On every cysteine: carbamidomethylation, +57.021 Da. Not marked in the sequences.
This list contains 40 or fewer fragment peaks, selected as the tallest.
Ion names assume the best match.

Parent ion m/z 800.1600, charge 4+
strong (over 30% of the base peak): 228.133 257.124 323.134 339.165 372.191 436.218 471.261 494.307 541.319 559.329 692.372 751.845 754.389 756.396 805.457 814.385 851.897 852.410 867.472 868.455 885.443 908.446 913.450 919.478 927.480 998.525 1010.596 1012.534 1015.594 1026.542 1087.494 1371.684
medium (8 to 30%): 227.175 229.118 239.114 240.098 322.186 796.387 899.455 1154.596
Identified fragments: {"y4-18": 541.32, "y4": 559.33, "y13^2": 751.85, "y6-17": 754.39, "b7-18": 796.39, "b7": 814.39, "y15^2": 851.90, "y7": 885.44, "y16-18^2": 899.46, "y16^2": 908.45, "b8": 927.48, "b9": 1026.54, "y9": 1087.49, "b10": 1154.60}
ID: KPTETQELVQQVLSLATQDSDNPDLRDR picked at isotope +1 90%
PTMs: none | Elemental formula: C133H222N40O51 | Calculated monoisotopic mass: 3195.6008 Da | Share of listed intensity explained: 38% | Bond coverage: 10 of 27 | Protein: AP-1 complex subunit beta-1 (AP1B1, Q10567) | Protein positions: 495-522 | Taxon: Homo sapiens

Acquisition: The specimen is from Homo sapiens. The sample: material: eutopic endometrial stromal cells; method: SILAC spike-in standard, Q Exactive LC-MS/MS. Proteins were proteolysed with trypsin. Fragmented by HCD.